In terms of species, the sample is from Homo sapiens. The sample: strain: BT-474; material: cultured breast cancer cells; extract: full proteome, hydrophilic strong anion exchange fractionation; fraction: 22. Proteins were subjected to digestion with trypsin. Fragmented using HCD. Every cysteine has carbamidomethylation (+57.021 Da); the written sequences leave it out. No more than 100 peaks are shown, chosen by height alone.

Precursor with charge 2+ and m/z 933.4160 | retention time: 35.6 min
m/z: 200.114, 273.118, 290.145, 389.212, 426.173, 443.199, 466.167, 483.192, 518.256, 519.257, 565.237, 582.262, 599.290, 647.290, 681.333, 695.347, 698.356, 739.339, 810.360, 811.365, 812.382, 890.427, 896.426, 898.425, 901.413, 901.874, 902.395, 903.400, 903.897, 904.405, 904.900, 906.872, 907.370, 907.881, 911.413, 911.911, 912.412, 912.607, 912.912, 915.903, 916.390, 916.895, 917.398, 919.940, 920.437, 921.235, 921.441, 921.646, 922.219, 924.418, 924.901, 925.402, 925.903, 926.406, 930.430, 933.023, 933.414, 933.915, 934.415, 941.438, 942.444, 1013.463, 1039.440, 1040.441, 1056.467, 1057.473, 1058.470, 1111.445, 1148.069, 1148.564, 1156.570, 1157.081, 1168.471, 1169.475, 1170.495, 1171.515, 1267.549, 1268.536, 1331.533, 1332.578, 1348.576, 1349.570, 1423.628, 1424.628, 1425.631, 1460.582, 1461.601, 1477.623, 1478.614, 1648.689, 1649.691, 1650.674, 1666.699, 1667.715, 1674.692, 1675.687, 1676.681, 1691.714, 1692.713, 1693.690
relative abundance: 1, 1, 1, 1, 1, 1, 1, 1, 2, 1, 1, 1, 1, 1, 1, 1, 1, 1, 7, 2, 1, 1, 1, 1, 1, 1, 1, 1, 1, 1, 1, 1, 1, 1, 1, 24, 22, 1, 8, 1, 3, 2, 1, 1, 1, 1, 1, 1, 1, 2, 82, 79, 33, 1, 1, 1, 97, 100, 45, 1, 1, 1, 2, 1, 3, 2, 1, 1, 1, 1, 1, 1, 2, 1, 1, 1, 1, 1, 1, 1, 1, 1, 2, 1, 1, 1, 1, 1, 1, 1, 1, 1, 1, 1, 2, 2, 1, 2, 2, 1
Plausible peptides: {"(carb)-RNEGVVGGEDYEEVDR": "99%"}
PTMs: carbamylation on the N-terminus
Chemical formula: C75H116N24O32
Protein: E3 ubiquitin-protein ligase ZNF598 (ZNF598, Q86UK7)
Taxon: Homo sapiens
Neutral mass: 1864.817 Da
Order not fixed by the main ion series: N2-E3, G4-V5, G8-E9, Y11-E12
Peak assignments:
200.114  b1
273.118  y2-NH3
290.145  y2
389.212  y3
426.173  b3-NH3
443.199  b3
483.192  b4-NH3
518.256  y4
519.257  y4 13C
582.262  b5-NH3
599.290  b5
681.333  b6-NH3
698.356  b6
810.360  y6
811.365  y6 13C
924.418  precursor-H2O 2+
924.901  precursor-NH3 2+
925.402  precursor-NH3 2+ 13C
925.903  precursor-NH3 2+ 13C2
926.406  precursor-NH3 2+ 13C3
933.414  precursor 2+
933.915  precursor 2+ 13C
934.415  precursor 2+ 13C2
941.438  b9
942.444  b9 13C
1039.440  b10-NH3
1040.441  b10-NH3 13C
1056.467  b10
1057.473  b10 13C
1058.470  b10 13C2
1111.445  y9
1168.471  y10
1169.475  y10 13C
1267.549  y11
1348.576  b12
1349.570  b12 13C
1423.628  y13
1424.628  y13 13C
1425.631  y13 13C2
1460.582  b13-NH3
1477.623  b13
1478.614  b13 13C
1674.692  b15-NH3
1675.687  b15-NH3 13C
1676.681  b15-NH3 13C2
1691.714  b15
1692.713  b15 13C